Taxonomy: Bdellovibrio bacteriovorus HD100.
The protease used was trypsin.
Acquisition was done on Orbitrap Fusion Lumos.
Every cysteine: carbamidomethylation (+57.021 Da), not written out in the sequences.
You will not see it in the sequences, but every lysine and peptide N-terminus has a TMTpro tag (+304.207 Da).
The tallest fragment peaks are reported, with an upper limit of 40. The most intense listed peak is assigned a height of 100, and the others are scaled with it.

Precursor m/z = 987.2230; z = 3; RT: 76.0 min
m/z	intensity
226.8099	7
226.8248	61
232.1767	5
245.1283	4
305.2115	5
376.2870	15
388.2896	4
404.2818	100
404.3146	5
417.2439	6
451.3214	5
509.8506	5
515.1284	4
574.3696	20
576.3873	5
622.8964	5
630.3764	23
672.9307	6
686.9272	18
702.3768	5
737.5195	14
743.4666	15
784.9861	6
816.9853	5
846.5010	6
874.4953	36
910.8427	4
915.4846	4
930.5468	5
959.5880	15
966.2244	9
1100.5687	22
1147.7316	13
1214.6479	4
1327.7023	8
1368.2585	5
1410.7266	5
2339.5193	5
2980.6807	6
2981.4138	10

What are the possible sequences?
KPALEPQIM[Oxidation]NIGGAVNIGDEIR, 0.99

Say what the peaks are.
417.24 y_3; 702.38 y_6; 915.48 y_8; 1100.57 y_11; 1327.70 y_13; 737.52 b_1; 509.85 b_4^2+; 1147.73 b_5; 574.37 b_5^2+; 622.90 b_6^2+; 686.93 b_7^2+; 743.47 b_8^2+; 816.99 b_9^2+; 930.55 b_11^2+; 1410.73 y_14-CH4SO; 305.21 tag ion